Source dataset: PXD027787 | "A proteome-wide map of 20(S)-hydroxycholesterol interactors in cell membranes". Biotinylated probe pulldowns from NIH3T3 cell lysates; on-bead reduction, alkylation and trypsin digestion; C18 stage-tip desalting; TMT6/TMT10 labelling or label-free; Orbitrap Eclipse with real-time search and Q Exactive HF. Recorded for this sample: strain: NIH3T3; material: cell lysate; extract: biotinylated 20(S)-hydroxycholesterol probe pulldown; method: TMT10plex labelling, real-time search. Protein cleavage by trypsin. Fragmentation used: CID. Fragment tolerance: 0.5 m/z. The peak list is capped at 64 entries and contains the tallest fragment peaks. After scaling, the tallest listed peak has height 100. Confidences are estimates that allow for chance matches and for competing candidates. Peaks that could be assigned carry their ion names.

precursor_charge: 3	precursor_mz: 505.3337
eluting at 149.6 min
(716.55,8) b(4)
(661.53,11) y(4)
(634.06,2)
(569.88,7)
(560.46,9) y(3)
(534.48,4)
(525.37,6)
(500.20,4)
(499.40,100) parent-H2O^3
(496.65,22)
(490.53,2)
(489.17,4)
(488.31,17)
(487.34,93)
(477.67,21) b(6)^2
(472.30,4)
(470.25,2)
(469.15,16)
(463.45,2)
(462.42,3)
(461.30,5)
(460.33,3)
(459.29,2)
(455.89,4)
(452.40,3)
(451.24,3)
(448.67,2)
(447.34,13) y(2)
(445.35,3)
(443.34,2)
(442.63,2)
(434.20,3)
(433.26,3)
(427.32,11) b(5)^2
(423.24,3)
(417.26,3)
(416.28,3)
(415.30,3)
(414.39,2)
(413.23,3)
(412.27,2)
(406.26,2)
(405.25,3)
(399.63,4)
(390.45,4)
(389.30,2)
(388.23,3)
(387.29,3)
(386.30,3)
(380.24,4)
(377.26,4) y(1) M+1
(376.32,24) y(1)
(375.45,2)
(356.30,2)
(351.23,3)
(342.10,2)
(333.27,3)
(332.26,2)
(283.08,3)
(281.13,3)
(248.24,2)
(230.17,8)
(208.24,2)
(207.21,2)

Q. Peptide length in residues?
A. The peptide has 9 residues.

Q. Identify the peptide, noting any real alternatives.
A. [TMT6plex]-IIFIHTLAK[TMT6plex] (secure, 99%)

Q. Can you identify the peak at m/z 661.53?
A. Peak at m/z 661.53, assigned y(4): the last 4 residues (TLAK), charge 1+.

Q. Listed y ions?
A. y1, y2, y3 and y4.

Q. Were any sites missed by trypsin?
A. There are none.

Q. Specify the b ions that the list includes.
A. b4, b5 and b6.